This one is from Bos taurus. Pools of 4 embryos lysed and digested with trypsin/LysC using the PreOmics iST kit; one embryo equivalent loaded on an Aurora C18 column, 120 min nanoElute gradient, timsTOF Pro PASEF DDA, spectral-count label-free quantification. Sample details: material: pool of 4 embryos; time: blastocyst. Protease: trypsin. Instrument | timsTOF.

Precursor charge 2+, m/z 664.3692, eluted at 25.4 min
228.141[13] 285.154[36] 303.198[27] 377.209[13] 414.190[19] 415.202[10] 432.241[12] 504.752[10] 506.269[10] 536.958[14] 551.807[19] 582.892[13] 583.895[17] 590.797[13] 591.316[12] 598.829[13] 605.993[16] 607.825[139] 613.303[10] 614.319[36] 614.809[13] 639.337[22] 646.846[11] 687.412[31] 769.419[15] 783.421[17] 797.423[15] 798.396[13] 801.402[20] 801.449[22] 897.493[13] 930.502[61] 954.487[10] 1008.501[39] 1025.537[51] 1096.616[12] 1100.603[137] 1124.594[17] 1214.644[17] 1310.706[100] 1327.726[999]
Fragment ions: 303.198 y_3, 432.241 y_4, 687.412 y_6, 801.449 y_7, 930.502 y_8, 1100.603 y_10, 1214.644 y_11, 607.825 y_11²⁺, 285.154 b_3, 797.423 b_7, 1025.537 b_9, 1124.594 b_10, 591.316 b_11²⁺, 598.829 y_11-H2O²⁺, 1008.501 b_9-NH3, 504.752 b_9-NH3²⁺, 1327.726 precursor
Potential peptides:
- INGLENRVEVGK, 99%
Monoisotopic mass: 1326.7256 Da
Precursor error: -1.3 ppm
Backbone bonds with an ion: 11 of 11
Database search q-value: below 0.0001
From protein: Filamin B (FLNB, E1BKX7)